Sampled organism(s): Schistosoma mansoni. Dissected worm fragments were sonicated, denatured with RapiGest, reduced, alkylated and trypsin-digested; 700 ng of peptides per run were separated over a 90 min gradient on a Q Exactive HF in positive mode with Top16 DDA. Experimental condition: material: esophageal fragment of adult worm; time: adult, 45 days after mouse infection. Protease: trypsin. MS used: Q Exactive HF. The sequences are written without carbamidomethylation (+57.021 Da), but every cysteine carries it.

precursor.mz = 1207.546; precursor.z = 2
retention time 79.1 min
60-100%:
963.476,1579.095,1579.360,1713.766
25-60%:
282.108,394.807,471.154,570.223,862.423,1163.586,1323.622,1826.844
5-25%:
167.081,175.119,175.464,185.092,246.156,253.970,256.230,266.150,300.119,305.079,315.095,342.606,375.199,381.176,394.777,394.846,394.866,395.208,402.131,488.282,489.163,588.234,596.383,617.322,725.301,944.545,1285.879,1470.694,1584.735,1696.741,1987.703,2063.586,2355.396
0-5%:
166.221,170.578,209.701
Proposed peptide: [+42.0106]-M[+15.9949]DPSVIENFCSITGTSEIEAR [99%]
Mods: acetylation on the N-terminus and oxidation on M1 | Monoisotopic mass: 2413.0777 Da | Matched intensity: 62% | Backbone bonds with an ion: 16 of 20 | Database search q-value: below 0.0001 | Source protein: NSFL1 cofactor p47 (G4VAK6) | Observed mass: 2413.077 Da | Residues the ladder does not order: M1-D2, S11-I12, G14-S16
Peak identities:
- internal-PS-H2O, 167.081
- y1, 175.119
- internal-PS, 185.092
- y2, 246.156
- internal-DPS-H2O, 282.108
- internal-DPS, 300.119
- b2, 305.079
- y3, 375.199
- b3, 402.131
- b4-H2O, 471.154
- y4, 488.282
- b4, 489.163
- b5-H2O, 570.223
- b5, 588.234
- y5, 617.322
- y8, 862.423
- y9, 963.476
- y11, 1163.586
- y12, 1323.622
- y13, 1470.694
- y14, 1584.735
- y15-NH3, 1696.741
- y15, 1713.766
- y16, 1826.844